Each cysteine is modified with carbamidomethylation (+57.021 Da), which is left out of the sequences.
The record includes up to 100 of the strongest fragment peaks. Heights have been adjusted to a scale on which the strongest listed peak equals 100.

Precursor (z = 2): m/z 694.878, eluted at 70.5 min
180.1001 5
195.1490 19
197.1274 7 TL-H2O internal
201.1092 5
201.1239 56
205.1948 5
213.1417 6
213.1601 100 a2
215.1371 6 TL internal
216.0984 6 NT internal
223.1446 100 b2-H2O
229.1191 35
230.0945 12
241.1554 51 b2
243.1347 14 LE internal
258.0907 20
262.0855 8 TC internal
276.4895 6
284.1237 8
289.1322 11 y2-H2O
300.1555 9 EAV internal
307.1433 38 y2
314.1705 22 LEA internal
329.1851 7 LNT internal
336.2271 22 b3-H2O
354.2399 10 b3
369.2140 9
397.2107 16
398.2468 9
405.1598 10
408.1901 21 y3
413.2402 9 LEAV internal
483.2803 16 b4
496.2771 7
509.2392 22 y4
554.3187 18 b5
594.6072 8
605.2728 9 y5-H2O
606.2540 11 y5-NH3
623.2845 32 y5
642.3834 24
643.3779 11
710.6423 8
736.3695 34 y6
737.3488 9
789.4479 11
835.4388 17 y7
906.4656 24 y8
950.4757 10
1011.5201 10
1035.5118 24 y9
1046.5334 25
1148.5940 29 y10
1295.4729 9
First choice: [Delta:H(2)C(2)]-ITLEAVLNTTCK
Chance of being right: 90%
Modifications: an acetaldehyde adduct on the N-terminus | Calculated monoisotopic mass: 1387.7381 Da | Backbone bonds with an ion: 9 of 11 | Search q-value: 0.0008 | From protein: Zinc finger CCHC domain-containing protein 17 (ZCCHC17, Q9NP64) | Location: 123-134 | Measured neutral mass: 1387.741 Da | Order taken from the database: I1-T2, C11-K12

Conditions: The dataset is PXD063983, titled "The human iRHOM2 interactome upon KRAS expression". Taxon: Homo sapiens. Conditions of this sample: material: cells (anti-HA immunoprecipitate); genotype: HA-iRhom2 wild type; treatment: KRAS G12V expression; medium: DMEM high glucose with 10% FBS; extract: anti-HA pull-down, on-bead tryptic digest. Protease used: trypsin. Measured on Q Exactive (HCD).